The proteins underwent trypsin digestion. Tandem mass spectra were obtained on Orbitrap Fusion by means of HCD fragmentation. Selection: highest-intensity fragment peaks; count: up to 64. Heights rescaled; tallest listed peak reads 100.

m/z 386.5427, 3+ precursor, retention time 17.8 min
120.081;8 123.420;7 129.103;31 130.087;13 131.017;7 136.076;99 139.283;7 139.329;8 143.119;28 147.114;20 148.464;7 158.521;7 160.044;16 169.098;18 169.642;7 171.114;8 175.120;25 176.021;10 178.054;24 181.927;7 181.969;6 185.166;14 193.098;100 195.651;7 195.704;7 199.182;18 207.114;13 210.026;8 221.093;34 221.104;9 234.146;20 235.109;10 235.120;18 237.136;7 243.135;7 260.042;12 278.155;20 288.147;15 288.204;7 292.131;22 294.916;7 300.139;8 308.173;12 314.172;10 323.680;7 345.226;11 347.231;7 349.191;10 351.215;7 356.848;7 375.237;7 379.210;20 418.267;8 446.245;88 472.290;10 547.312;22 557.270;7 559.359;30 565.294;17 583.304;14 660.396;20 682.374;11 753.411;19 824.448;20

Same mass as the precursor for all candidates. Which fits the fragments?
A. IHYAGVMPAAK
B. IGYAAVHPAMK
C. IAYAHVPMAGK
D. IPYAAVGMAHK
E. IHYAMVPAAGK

B, that is, IGYAAVHPAMK.

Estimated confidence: 0.99
What each peak is:
m/z 129.103: y1-H2O
m/z 130.087: y1-NH3
m/z 136.076: Y immonium
m/z 143.119: a2
m/z 147.114: y1
m/z 171.114: b2
m/z 278.155: y2
m/z 292.131: internal GYA
m/z 300.139: internal PAM
m/z 308.173: internal AVH
m/z 349.191: y3
m/z 379.210: internal AAVH
m/z 446.245: y4
m/z 583.304: y5
m/z 682.374: y6
m/z 753.411: y7
m/z 824.448: y8